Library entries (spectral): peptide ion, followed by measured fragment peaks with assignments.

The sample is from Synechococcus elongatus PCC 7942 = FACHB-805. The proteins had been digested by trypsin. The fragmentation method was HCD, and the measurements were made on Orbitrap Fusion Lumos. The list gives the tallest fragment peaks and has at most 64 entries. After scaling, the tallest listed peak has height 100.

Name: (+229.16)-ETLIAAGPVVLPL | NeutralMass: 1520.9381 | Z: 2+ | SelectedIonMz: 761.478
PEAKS
110.071  11,
120.081  20,
136.076  9,
155.082  7,
169.097  9,
169.134  31,
175.087  11,
175.119  13,
176.160  7,
183.149  7,
197.129  17,
211.144  7 [y(2)-H2O],
226.119  5 [internal-AGP],
226.155  9,
229.155  80 [y(2)],
230.170  73 [whole tag],
248.181  9,
254.150  6 [internal-GPV],
270.161  6,
277.086  7,
296.197  7 [internal-PVV],
302.114  7,
315.259  6,
317.691  6,
325.187  7 [internal-AGPV],
329.239  10,
342.239  6 [y(3)],
343.255  7,
365.238  6,
376.276  28,
379.236  11,
381.721  6,
393.233  15,
414.755  19,
443.266  10,
460.261  6 [b(2)],
478.323  5,
489.271  12,
489.361  11,
499.344  9,
506.317  16,
553.313  6,
573.346  19 [b(3)],
613.387  19,
634.379  14,
648.393  6,
653.383  11,
686.429  30 [b(4)],
757.467  44 [b(5)],
813.448  16,
815.458  16,
828.504  31 [b(6)],
875.520  18,
885.525  100 [b(7)],
914.556  8,
926.532  13,
928.542  8,
988.598  8,
1053.648  10 [a(9)],
1081.644  21 [b(9)],
1110.636  7,
1180.713  13 [b(10)],
1293.789  7 [b(11)],
1366.845  6
Reliability: firm, 99%